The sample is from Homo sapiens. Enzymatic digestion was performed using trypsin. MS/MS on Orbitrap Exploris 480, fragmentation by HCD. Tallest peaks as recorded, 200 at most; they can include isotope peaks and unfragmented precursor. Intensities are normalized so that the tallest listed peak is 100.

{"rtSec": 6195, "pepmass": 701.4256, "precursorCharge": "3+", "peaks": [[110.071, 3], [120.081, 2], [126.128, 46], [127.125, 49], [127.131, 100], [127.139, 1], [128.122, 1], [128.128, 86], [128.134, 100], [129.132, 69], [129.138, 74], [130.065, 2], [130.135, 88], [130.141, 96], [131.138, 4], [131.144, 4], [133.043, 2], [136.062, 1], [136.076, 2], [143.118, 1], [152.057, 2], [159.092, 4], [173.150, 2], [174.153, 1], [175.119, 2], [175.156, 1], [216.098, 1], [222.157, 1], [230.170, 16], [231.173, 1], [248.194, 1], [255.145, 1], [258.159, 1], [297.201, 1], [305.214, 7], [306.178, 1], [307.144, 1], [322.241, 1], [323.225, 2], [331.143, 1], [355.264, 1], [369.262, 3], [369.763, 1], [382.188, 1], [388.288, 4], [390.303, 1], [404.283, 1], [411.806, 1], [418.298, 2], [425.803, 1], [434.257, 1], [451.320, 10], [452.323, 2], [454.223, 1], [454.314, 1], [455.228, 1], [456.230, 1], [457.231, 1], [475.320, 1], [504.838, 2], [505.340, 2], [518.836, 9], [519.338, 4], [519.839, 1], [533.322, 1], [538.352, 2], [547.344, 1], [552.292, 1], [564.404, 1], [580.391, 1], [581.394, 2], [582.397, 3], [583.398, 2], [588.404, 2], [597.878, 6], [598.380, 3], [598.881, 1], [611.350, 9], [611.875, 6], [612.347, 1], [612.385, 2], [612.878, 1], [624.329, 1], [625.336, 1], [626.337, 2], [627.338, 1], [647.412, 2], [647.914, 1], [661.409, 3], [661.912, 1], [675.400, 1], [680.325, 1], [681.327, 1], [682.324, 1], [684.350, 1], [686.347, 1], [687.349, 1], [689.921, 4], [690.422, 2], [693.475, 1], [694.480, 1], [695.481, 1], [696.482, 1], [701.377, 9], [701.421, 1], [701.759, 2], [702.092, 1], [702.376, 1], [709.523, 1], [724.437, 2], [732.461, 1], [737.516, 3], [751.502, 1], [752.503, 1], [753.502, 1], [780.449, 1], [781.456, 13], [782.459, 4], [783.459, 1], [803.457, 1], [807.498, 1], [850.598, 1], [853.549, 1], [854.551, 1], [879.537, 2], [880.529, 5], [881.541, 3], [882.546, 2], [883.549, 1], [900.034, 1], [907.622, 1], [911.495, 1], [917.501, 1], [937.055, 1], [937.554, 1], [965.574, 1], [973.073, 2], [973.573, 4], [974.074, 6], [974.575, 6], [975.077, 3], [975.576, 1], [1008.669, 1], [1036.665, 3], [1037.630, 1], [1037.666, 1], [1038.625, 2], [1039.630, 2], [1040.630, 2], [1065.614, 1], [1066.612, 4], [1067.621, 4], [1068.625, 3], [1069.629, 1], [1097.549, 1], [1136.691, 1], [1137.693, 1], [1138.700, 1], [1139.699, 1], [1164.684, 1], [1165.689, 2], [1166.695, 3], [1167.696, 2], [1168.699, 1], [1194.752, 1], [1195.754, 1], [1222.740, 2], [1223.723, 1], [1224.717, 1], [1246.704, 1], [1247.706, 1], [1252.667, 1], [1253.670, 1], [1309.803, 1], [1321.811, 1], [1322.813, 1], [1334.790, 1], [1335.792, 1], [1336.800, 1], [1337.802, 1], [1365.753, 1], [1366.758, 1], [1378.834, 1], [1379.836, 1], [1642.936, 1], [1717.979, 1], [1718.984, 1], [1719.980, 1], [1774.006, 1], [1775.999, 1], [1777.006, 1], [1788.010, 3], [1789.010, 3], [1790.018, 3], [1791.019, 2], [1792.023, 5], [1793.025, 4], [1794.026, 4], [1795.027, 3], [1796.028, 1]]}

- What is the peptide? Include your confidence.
  (tmtpro)-K(tmtpro)LGEWVGLC(cam)K(tmtpro) [confident]

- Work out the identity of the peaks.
  126.128 [tag reporter] | 127.125 [tag reporter] | 127.131 [tag reporter] | 127.139 [tag reporter] | 128.122 [tag reporter] | 128.128 [tag reporter] | 128.134 [tag reporter] | 129.132 [tag reporter] | 129.138 [tag reporter] | 130.135 [tag reporter] | 130.141 [tag reporter] | 131.138 [tag reporter] | 131.144 [tag reporter] | 133.043 [imm. C(cam)] | 159.092 [imm. W] | 305.214 [whole tag] | 306.178 [y2++] | 331.143 [int(GLC(cam))] | 369.262 [b1++] | 369.763 [b1++ isotope] | 425.803 [b2++] | 451.320 [y1] | 452.323 [y1 isotope] | 454.314 [b3++] | 518.836 [b4++] | 519.338 [b4++ isotope] | 519.839 [b4++ 2nd isotope] | 611.350 [y2] | 611.875 [b5++] | 661.409 [b6++] | 661.912 [b6++ isotope] | 689.921 [b7++] | 690.422 [b7++ isotope] | 701.421 [prec+++] | 701.759 [prec+++ isotope] | 702.092 [prec+++ 2nd isotope] | 709.523 [a1] | 724.437 [y3] | 737.516 [b1] | 781.456 [y4] | 782.459 [y4 isotope] | 783.459 [y4 2nd isotope] | 850.598 [b2] | 880.529 [y5] | 907.622 [b3] | 1008.669 [a4] | 1036.665 [b4] | 1037.666 [b4 isotope] | 1066.612 [y6] | 1067.621 [y6 isotope] | 1068.625 [y6 2nd isotope] | 1069.629 [y6 3rd isotope] | 1194.752 [a5] | 1195.754 [a5 isotope] | 1222.740 [b5] | 1252.667 [y8] | 1253.670 [y8 isotope] | 1321.811 [b6] | 1322.813 [b6 isotope] | 1365.753 [y9] | 1366.758 [y9 isotope] | 1378.834 [b7] | 1379.836 [b7 isotope]